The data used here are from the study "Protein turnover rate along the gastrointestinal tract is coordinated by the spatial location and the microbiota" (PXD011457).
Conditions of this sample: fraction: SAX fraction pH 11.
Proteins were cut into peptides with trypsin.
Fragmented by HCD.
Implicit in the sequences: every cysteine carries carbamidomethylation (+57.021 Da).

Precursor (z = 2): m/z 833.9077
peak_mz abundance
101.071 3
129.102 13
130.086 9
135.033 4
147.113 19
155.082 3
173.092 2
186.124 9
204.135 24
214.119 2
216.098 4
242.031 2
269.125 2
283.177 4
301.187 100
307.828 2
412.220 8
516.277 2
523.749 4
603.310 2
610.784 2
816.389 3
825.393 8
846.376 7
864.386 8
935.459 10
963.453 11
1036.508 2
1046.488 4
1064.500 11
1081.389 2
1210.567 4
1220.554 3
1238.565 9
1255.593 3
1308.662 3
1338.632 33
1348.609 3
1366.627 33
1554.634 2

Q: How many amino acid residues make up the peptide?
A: The peptide has 16 residues.

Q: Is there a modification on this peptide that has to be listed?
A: None.

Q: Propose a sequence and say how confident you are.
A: ERAMSTTSVTSSQPGK, probability 99%

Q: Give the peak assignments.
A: y1 147.113 | y2 204.135 | y3 301.187 | y5 516.277 | y6 603.310 | b8 864.386 | b9 963.453 | b10 1064.500 | b12 1238.565 | b13 1366.627 | y1-H2O 129.102 | y1-NH3 130.086 | y2-H2O 186.124 | y3-H2O 283.177 | y4-NH3 412.220 | b2-NH3 269.125 | b8-H2O 846.376 | b10-H2O 1046.488 | b10-H2O(2+) 523.749 | b12-H2O 1220.554 | b12-H2O(2+) 610.784 | b13-H2O 1348.609 | a9 935.459 | a10 1036.508 | a12 1210.567 | a13 1338.632 | parent-NH3(2+) 825.393 | PG internal 155.082 | SQ internal 216.098 | immonium Q 101.071